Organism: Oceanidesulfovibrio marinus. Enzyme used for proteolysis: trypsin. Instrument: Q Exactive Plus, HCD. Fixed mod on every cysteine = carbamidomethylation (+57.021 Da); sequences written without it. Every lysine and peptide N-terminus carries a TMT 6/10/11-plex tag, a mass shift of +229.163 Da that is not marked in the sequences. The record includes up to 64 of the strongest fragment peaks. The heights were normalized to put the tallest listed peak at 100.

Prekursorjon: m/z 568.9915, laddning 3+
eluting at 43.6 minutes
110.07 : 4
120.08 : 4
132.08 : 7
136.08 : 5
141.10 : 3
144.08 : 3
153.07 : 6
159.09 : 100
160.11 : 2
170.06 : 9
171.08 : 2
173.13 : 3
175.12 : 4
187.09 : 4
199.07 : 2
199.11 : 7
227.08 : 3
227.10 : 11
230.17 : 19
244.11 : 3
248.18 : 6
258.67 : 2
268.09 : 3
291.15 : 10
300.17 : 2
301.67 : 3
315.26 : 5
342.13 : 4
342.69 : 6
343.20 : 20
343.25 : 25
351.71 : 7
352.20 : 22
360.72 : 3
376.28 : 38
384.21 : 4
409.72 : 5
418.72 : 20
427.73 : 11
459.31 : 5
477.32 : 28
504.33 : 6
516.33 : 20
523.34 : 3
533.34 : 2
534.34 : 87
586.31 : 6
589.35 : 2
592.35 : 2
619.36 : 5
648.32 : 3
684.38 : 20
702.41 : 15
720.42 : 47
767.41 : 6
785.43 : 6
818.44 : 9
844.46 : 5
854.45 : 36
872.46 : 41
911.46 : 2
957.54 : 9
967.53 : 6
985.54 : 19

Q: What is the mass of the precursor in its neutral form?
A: The m/z less the proton mass (1.00728), all multiplied by 3, is 1703.953 Da.

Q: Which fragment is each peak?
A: 376.28 y(1) | 477.32 y(2) | 534.34 y(3) | 720.42 y(4) | 360.72 y(4)^2 | 343.25 b(1) | 684.38 b(4) | 785.43 b(5) | 872.46 b(6) | 985.54 b(7) | 459.31 y(2)-H2O | 516.33 y(3)-H2O | 258.67 y(3)-H2O^2 | 702.41 y(4)-H2O | 351.71 y(4)-H2O^2 | 352.20 y(4)-NH3^2 | 767.41 b(5)-H2O | 854.45 b(6)-H2O | 967.53 b(7)-H2O | 315.26 a(1) | 844.46 a(6) | 957.54 a(7) | 199.11 internal PE-CO | 227.10 internal PE | 244.11 internal WG | 300.17 internal IW | 342.13 internal PED | 159.09 Imm-W | 230.17 tag ion

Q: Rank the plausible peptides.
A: {"LPEDTSIWGTK": 0.99}

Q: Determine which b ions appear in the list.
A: b1, b4, b5, b6 and b7.